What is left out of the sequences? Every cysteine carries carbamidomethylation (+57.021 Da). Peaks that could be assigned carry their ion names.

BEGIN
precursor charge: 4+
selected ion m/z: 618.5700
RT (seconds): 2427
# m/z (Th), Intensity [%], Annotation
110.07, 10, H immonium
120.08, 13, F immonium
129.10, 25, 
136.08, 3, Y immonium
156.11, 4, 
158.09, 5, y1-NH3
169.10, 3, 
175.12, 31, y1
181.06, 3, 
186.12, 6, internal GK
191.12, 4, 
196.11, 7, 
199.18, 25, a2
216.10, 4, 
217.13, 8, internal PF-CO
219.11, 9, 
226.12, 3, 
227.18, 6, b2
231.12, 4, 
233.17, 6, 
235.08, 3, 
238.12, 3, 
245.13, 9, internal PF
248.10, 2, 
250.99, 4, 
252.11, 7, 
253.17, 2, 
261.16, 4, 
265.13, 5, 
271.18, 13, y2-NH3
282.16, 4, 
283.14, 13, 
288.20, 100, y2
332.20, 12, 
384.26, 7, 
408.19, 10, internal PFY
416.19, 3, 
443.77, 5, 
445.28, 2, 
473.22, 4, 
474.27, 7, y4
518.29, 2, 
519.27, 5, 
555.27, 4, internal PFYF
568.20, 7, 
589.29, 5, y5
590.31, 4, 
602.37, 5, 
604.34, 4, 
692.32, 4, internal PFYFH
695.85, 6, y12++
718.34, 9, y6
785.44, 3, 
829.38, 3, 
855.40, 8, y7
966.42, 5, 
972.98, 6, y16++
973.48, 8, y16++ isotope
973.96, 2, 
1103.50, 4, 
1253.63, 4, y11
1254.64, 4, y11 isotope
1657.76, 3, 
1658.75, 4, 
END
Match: LIN[Deamidated]GKPFYFHGVNKHEDADIR 98%
Molecular formula: C113H167N31O32; Calculated mass: 2470.2393 Da; Error: +4.7 ppm; Measured neutral mass: 2470.251 Da; Residues the ladder does not order: N3-K5, P6-F9, G11-K14, A18-D19

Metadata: Organism: Homo sapiens. Fragmentation technique: HCD.